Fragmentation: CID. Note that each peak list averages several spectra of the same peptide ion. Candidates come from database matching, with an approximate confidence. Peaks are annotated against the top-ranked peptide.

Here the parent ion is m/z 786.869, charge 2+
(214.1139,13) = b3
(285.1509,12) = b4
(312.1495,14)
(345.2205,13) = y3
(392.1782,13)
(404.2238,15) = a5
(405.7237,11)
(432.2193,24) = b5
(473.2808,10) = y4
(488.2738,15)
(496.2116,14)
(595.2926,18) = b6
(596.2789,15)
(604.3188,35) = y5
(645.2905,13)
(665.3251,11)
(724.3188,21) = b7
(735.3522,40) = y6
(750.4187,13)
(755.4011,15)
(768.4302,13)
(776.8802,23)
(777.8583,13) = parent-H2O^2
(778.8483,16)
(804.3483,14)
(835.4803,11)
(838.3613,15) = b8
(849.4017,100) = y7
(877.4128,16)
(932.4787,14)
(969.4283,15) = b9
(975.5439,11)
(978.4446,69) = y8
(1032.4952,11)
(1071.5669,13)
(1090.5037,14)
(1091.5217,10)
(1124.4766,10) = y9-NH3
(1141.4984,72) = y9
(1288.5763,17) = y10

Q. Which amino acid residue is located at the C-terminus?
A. Arginine [R].

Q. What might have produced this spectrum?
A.
1) VGGAFYENMMQVAR (99%)

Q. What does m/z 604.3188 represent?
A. m/z: 604.3188 | Ion: y5 | Description: the last 5 residues (MQVAR), charge 1+

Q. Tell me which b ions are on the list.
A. b3, b4, b5, b6, b7, b8 and b9.

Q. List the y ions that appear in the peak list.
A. y3, y4, y5, y6, y7, y8, y9 and y10.

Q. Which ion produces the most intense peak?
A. Ion: y7. m/z: 849.4017. Corresponds to the last 7 residues (NMMQVAR), charge 1+.